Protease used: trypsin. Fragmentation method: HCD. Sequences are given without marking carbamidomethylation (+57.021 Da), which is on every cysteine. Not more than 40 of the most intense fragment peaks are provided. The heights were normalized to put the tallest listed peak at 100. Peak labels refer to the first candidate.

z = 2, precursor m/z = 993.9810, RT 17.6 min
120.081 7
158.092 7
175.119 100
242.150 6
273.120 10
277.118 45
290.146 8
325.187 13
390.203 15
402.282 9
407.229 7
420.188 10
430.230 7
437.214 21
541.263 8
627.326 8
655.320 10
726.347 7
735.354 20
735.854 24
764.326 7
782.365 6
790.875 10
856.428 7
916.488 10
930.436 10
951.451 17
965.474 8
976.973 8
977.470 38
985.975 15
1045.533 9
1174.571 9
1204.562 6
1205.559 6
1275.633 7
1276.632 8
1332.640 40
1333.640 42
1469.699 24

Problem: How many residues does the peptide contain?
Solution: 16 residues.

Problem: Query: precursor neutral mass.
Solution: 1985.947 Da, i.e. (m/z − 1.00728) × 2.

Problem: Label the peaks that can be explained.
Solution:
120.081 → F immonium
277.118 → b2
390.203 → b3
402.282 → y3
627.326 → a5
655.320 → b5
726.347 → y12-H2O(2+)
735.354 → y12(2+)
735.854 → y12(2+) 13C
790.875 → y13-NH3(2+)
916.488 → y7
1045.533 → y8
1174.571 → y9
1332.640 → y11
1333.640 → y11 13C
1469.699 → y12

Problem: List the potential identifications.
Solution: FELQHGTEEQQEEVRK - 0.99